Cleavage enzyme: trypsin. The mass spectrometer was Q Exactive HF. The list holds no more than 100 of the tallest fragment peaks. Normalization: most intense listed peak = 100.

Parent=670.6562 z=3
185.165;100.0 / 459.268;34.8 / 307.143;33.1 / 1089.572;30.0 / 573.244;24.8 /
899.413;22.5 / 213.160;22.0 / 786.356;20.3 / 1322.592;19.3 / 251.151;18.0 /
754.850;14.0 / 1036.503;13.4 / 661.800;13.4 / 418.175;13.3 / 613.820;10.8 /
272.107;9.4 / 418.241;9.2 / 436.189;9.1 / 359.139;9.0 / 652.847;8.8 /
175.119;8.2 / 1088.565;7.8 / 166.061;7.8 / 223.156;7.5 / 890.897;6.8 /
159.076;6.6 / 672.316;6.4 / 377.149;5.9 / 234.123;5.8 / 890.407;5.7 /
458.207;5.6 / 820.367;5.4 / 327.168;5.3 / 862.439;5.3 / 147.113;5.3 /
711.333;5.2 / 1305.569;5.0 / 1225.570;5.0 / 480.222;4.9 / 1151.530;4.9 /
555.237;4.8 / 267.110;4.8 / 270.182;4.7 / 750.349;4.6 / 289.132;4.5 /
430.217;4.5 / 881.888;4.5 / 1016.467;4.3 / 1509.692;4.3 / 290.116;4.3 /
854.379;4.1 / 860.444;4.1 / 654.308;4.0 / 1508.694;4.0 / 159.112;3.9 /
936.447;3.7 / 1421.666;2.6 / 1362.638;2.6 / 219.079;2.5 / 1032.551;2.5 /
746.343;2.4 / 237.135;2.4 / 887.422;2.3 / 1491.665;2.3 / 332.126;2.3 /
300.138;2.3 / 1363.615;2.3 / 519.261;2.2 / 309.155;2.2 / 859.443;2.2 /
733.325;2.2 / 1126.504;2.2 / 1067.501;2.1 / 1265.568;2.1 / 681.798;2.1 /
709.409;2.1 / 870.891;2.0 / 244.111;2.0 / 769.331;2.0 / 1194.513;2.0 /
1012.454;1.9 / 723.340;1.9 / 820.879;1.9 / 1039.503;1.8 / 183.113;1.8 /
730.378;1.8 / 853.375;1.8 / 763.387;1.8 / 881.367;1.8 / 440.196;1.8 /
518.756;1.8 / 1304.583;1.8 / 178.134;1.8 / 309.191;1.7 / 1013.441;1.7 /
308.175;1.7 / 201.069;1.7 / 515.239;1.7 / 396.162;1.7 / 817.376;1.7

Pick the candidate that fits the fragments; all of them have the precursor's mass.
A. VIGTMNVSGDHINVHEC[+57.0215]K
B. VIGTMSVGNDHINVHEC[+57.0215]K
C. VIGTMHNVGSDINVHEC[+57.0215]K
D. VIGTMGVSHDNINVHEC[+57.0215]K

(B)

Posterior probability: 99%
Matched peaks: 147.113 y1 +K | 307.143 y2 +C[+57.0215] | 436.189 y3 +E | 573.244 y4 +H | 672.316 y5 +V | 786.356 y6 +N | 1036.503 y8 +HI | 518.756 y8^2+ | 1151.530 y9 +D | 1265.568 y10 +N | 1322.592 y11 +G | 661.800 y11^2+ | 1421.666 y12 +V | 711.333 y12^2+ | 1508.694 y13 +S | 754.850 y13^2+ | 820.367 y14^2+ +M | 870.891 y15^2+ +T | 899.413 y16^2+ +G | 213.160 b2 +VI | 270.182 b3 +G | 859.443 b9 | 289.132 y2-H2O | 290.116 y2-NH3 | 418.175 y3-H2O | 555.237 y4-H2O | 654.308 y5-H2O | 769.331 y6-NH3 | 1304.583 y11-H2O | 1305.569 y11-NH3 | 1491.665 y13-NH3 | 746.343 y13-NH3^2+ | 890.407 y16-H2O^2+ | 890.897 y16-NH3^2+ | 185.165 a2 | 159.076 int GT | 201.069 int MS-H2O | 219.079 int MS | 223.156 int HI-CO | 237.135 int VH | 251.151 int HI | 267.110 int HE | 377.149 int GTMS | 480.222 int NDHI | 519.261 y8^2+ iso1 | 1509.692 y13 iso1